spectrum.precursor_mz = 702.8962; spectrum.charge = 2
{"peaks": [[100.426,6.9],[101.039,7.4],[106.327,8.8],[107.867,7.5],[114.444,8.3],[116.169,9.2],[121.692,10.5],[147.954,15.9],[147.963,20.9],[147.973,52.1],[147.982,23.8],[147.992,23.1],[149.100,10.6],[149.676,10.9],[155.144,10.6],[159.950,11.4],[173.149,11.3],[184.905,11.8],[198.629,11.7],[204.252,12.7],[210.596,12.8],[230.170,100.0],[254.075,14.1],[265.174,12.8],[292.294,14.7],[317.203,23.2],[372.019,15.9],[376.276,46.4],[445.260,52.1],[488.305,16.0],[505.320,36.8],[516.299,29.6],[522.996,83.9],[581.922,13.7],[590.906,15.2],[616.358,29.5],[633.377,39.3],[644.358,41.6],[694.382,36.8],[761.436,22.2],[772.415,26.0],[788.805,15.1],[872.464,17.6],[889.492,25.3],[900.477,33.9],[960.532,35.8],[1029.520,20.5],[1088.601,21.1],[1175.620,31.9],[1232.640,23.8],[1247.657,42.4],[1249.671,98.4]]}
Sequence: (tmt)-SQAQQQEK(tmt)
Estimated confidence: very strong, 99%
Elemental formula: C53[13C]8H103N15[15N]2O20 | Precursor mass error: +0.3 ppm | Intensity explained: 49% | From protein: Arf-GAP domain and FG repeat-containing protein 1 (AGFG1, A0A8C0PPU6) | Protein positions: 187-194 | Species: Canis lupus | Precursor neutral mass: 1403.778 Da
Fragment ions:
376.276 → y1
505.320 → y2
633.377 → y3
761.436 → y4
889.492 → y5
960.532 → y6
1088.601 → y7
317.203 → b1
445.260 → b2
516.299 → b3
644.358 → b4
772.415 → b5
900.477 → b6
1029.520 → b7
616.358 → y3-NH3
872.464 → y5-NH3
488.305 → a3
694.382 → precursor-NH3++
230.170 → whole tag

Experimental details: Organism: Canis lupus familiaris. Sample details: strain: MDCK-II. For digestion, trypsin was used. MS instrument: Orbitrap Fusion Lumos.